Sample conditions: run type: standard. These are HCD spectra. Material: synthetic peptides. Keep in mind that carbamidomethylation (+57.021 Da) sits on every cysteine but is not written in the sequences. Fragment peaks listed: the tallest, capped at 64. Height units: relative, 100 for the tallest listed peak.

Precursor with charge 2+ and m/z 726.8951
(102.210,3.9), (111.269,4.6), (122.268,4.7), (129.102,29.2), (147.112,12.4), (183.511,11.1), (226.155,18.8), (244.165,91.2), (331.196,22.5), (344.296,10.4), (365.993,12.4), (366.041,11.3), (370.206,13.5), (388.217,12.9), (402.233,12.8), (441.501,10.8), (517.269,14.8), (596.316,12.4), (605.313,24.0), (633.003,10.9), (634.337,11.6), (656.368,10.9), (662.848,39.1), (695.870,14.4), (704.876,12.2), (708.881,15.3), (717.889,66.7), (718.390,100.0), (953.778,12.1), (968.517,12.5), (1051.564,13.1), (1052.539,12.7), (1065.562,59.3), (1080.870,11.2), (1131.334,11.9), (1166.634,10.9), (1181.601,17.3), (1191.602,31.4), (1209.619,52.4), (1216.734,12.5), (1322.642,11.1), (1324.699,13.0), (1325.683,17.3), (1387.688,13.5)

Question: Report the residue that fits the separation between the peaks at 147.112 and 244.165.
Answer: Delta = 97.053; match: proline (P) (residue mass 97.053).

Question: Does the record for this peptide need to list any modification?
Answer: None to report.

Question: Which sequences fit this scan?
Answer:
#1 KGTTPPRSPEASPK (99%)

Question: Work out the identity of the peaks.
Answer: 147.112 y(1); 244.165 y(2); 331.196 y(3); 402.233 y(4); 968.517 y(9); 1065.562 y(10); 1166.634 y(11); 634.337 y(12)++; 1324.699 y(13); 662.848 y(13)++; 388.217 b(4); 1051.564 b(10); 1209.619 b(12); 605.313 b(12)++; 129.102 y(1)-H2O; 226.155 y(2)-H2O; 370.206 b(4)-H2O; 517.269 b(10)-H2O++; 1191.602 b(12)-H2O; 596.316 b(12)-H2O++; 717.889 precursor-H2O++; 718.390 precursor-NH3++

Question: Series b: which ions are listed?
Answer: b4, b10 and b12.

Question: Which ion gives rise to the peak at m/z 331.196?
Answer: Ion: y(3). m/z: 331.196. Corresponds to the last 3 residues (SPK), charge 1+.

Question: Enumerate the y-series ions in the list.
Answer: y1, y2, y3, y4, y9, y10, y11, y12 and y13.